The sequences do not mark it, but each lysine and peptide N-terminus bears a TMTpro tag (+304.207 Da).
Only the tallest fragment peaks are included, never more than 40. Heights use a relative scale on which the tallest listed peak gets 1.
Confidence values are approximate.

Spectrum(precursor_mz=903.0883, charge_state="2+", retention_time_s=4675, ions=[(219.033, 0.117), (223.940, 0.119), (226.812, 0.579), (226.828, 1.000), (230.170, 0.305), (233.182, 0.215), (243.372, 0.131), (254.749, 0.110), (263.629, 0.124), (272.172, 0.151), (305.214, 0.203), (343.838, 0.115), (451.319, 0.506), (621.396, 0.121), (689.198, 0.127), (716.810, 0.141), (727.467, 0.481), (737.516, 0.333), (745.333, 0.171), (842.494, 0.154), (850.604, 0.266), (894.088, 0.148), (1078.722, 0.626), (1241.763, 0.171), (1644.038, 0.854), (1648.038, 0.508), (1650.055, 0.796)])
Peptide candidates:
#1 KIIDYIK | favoured
#2 KLLDYLK | outside chance
Observed mass: 1804.162 Da
Ion assignments (best match): {"b4": 1078.722, "y1": 451.319, "y3": 727.467, "b1": 737.516, "b2": 850.604, "tag ion": 305.214, "b5": 1241.763, "y4": 842.494, "prec-H2O++": 894.088, "b5++": 621.396}

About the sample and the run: Digest: trypsin. MS instrument: Orbitrap Fusion Lumos.